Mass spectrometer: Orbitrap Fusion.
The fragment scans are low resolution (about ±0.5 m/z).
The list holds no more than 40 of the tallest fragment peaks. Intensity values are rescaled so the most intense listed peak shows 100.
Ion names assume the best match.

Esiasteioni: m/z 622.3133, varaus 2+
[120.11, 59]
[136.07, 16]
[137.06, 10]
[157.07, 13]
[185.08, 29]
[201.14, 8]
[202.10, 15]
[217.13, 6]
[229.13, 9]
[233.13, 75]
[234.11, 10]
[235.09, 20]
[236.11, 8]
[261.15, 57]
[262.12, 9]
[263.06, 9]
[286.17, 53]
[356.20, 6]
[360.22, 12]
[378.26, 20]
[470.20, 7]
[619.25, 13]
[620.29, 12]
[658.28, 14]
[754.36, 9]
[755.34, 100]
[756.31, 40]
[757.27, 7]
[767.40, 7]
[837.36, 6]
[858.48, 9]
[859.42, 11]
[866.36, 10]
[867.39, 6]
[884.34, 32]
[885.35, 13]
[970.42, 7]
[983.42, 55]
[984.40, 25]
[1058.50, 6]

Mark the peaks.
185.08 is y1, 233.13 is a2, 261.15 is b2, 286.17 is y2, 360.22 is b3, 378.26 is y6²⁺, 658.28 is y5, 755.34 is y6, 756.31 is y6 13C, 866.36 is y7-H2O, 884.34 is y7, 885.35 is y7 13C, 983.42 is y8, 984.40 is y8 13C

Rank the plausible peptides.
FLVEPQEDTR(+10.01) (prob. 99%)

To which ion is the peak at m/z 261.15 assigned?
m/z 261.15 is due to b2, that is, the first 2 residues (FL), charge 1+.